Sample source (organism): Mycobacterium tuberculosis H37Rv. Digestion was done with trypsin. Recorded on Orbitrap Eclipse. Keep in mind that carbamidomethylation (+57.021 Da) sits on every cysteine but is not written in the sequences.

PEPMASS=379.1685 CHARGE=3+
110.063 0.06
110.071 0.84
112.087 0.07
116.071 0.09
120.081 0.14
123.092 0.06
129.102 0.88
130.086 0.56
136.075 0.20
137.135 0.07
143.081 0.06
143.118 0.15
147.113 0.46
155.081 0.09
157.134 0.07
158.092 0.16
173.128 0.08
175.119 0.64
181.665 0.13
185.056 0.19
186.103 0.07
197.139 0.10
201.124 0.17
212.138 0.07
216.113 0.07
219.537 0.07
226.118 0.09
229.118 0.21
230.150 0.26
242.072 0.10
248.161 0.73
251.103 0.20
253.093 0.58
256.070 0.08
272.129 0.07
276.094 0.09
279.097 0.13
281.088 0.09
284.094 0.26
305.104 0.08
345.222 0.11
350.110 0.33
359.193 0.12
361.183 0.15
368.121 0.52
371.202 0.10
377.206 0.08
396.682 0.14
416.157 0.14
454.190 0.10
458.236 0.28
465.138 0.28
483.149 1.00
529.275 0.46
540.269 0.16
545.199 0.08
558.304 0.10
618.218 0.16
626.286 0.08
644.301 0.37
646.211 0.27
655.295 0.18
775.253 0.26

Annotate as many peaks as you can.
110.071 (imm. H), 116.071 (y2-NH3++), 129.102 (y1-H2O), 130.086 (y1-NH3), 136.075 (imm. Y), 147.113 (y1), 201.124 (a2), 229.118 (b2), 230.150 (y2-H2O), 248.161 (y2), 359.193 (y3-H2O), 368.121 (internal-DDH), 377.206 (y3), 396.682 (y6++), 416.157 (internal-HDY), 454.190 (y7++), 483.149 (internal-DDHD), 540.269 (y4), 545.199 (internal-HDYE), 655.295 (y5)

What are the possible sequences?
IDDHDYETK 0.99
Probable second peptide in the scan: IDAPADR (2+, m/z 379.20): 175.119 (y1), 361.183 (y3), 458.236 (y4), 529.275 (y5), 644.301 (y6)